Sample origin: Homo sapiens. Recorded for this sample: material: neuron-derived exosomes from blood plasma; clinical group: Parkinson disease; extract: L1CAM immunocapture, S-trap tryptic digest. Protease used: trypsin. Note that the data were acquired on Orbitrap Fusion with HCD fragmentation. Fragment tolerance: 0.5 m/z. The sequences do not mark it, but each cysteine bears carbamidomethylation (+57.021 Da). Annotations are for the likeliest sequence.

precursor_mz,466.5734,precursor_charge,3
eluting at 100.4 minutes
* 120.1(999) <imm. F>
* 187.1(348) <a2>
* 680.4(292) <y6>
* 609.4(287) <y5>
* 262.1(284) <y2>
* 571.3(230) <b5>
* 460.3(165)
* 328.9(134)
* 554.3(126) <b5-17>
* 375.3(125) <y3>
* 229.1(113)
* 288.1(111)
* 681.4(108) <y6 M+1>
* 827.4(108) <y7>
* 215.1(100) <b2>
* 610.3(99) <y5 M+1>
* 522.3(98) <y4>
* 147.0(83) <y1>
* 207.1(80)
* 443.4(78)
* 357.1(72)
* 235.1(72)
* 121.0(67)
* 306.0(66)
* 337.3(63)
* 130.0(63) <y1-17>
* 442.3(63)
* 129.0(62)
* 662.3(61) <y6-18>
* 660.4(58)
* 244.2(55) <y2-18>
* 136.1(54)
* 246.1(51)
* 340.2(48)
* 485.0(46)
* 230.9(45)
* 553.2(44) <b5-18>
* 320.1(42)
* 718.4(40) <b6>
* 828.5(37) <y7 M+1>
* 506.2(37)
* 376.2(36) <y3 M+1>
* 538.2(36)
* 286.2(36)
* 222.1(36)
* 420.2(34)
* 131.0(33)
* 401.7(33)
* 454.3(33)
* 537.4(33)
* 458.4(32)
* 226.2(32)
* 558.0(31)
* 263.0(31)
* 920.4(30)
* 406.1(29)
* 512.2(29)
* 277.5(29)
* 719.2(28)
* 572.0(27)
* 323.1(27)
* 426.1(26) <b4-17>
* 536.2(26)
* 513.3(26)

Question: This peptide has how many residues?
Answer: 12 amino acid residues.

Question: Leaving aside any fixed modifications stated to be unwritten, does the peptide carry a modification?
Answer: None.

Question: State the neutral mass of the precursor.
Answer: The expression (m/z − 1.00728) × 3 evaluates to 1396.698 Da.

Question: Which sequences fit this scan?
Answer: TLNNQFASFIDK
Match probability: 0.99

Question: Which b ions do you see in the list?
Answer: b2, b5 and b6.